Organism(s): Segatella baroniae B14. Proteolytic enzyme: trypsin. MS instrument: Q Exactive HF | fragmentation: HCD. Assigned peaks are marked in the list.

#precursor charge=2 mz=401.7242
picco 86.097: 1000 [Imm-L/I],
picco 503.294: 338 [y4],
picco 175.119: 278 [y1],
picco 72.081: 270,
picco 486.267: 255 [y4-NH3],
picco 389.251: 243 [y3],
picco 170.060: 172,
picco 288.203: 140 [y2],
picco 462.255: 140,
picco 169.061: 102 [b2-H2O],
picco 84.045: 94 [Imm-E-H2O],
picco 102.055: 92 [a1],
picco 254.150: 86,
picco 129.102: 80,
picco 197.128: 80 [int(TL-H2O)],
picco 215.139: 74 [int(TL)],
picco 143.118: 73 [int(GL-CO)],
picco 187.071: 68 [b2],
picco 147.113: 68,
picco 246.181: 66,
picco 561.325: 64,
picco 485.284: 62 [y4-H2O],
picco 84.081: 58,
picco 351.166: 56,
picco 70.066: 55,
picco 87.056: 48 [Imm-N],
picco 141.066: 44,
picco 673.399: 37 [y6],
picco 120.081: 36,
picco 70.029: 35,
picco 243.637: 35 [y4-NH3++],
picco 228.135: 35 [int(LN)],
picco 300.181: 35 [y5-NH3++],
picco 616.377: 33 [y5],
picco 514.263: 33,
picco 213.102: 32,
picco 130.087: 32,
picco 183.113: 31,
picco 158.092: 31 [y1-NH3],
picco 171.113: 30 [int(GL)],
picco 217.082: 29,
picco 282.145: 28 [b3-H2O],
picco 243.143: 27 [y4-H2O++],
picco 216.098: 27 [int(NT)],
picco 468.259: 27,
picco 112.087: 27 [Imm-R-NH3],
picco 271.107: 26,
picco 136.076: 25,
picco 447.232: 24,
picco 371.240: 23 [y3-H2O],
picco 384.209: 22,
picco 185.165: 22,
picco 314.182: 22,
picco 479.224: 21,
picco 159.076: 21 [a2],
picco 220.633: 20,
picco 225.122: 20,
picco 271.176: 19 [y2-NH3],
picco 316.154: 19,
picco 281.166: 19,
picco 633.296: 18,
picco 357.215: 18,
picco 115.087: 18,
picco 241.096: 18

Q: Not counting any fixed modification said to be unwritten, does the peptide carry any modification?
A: No, there is none to report.

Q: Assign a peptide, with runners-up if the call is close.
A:
* EGLNTLR (near certain, 99%)

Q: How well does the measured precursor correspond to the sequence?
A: Calculation gives m/z 401.7245, hence an error of -0.8 ppm.

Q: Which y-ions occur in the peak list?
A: y1, y2, y3, y4, y5 and y6.